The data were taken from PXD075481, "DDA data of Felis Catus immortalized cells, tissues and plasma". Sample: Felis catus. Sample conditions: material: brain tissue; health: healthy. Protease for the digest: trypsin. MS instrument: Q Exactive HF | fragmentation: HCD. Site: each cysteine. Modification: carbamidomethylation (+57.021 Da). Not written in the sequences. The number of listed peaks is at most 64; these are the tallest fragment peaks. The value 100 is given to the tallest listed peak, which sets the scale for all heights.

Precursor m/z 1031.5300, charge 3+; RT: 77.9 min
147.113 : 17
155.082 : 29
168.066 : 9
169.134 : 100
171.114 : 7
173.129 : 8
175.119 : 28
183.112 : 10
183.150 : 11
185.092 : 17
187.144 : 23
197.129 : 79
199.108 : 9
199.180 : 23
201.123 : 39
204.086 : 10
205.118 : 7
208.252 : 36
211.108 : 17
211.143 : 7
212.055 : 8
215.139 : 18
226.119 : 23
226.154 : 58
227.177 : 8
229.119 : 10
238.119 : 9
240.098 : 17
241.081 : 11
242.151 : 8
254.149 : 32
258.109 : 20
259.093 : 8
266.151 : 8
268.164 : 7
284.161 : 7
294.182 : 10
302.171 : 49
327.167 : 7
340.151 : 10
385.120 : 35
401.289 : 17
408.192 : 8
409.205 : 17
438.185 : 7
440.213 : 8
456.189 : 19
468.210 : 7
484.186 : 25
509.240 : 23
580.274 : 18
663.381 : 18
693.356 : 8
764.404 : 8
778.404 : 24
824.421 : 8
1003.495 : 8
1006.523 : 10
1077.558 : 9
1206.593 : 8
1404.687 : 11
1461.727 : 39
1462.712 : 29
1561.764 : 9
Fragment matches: 147.11 is y1+ +K; 408.19 is y3+ +NM(+15.99); 509.24 is y4+ +T; 580.27 is y5+ +A; 693.36 is y6+ +L; 764.40 is y7+ +A; 229.12 is b2+ +EV; 1003.50 is y9-H2O+; 824.42 is y16-NH3++; 211.11 is b2-H2O+; 340.15 is b3-H2O+; 468.21 is b4-H2O+; 201.12 is a2+
Best match: EVEQNLEEEQVTSLSSGVIQEALATNM(+15.99)K
P(correct): 0.90
Chemical formula: C128H214N34O52S; Mass error: +26.3 ppm; Bonds covered: 7 of 27; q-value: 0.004; Protein: Microtubule actin crosslinking factor 1 (MACF1, A0ABI8AGN4); Location: 4154-4181; Protein's organism: Felis catus; Residues whose order the peaks leave open: E1-V2, E3-E21, N26-M27